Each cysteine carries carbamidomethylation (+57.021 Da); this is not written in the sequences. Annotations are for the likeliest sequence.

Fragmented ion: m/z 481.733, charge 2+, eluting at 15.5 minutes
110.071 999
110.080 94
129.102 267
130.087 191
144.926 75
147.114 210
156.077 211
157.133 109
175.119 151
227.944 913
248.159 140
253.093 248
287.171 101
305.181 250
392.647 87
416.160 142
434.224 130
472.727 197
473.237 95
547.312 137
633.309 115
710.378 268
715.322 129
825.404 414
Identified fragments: {"y1 +K": 147.114, "y2 +T": 248.159, "y3 +G": 305.181, "y4 +E": 434.224, "y5 +I": 547.312, "y6 +Y": 710.378, "y7 +N(+0.98)": 825.404, "b2 +HN(+0.98)": 253.093, "b3 +Y": 416.160, "b6 +IEG": 715.322, "y1-18": 129.102, "y1-17": 130.087, "y3-18": 287.171, "parent-18^2+": 472.727, "imm(H)": 110.071}
Plausible peptides:
- HN(+0.98)YIEGTK, firm
Molecular formula: C42H63N11O15
Monoisotopic mass: 961.4505 Da
Explained intensity: 67%
Bonds covered: 7 of 7
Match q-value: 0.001
Residues the ladder does not order: none

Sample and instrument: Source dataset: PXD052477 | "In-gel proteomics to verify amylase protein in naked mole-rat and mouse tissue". Species listed for the study: Mus musculus and Heterocephalus glaber. Sample details: extract: in-gel tryptic digest. Proteolytic enzyme: trypsin. Acquired on Orbitrap Exploris 480 with HCD.